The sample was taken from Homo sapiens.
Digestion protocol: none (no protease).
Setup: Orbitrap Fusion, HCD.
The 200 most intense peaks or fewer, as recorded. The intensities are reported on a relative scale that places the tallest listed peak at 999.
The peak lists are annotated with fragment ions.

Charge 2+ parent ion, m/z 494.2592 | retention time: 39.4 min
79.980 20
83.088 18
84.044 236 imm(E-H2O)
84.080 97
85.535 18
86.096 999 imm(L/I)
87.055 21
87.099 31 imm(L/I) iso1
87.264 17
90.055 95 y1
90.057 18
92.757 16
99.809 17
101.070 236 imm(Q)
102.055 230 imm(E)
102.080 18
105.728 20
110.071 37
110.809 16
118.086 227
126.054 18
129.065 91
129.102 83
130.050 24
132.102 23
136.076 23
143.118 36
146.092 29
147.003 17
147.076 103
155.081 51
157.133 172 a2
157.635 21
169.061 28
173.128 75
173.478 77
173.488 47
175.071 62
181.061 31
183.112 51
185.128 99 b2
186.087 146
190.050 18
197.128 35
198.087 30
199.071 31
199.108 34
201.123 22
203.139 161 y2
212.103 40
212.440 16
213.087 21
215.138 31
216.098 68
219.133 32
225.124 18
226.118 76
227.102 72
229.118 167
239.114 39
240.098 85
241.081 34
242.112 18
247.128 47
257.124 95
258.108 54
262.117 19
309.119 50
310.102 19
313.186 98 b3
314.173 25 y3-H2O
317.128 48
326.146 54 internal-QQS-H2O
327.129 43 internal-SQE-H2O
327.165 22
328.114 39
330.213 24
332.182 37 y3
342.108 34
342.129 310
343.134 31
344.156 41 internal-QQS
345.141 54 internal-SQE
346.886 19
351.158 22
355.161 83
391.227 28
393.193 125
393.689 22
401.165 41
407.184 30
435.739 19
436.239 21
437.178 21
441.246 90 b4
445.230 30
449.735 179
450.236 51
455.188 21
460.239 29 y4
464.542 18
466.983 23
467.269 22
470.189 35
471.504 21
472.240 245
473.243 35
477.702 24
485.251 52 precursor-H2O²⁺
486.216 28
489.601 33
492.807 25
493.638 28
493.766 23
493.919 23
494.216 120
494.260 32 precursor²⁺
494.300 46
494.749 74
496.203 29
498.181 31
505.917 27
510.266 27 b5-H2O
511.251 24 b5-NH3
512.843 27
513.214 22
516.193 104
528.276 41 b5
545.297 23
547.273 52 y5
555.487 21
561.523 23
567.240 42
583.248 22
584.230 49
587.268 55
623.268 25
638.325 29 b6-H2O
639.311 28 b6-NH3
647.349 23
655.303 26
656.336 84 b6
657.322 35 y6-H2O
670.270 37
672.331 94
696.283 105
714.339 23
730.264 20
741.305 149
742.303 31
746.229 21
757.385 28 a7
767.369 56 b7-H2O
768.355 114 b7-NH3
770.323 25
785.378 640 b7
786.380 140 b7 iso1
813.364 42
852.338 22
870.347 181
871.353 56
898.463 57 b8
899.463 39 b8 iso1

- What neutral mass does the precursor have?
  986.504 Da, where the mass equals 2 times (m/z − 1.00728).

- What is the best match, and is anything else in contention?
  1. ALQQSQELA (99%)

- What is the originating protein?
  Tetratricopeptide repeat protein 31 (TTC31, Q49AM3), residues 301 to 309.

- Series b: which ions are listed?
  b2, b3, b4, b5, b6, b7 and b8.

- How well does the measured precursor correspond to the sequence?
  Since the calculated m/z is 494.2589, the error works out to +0.6 ppm.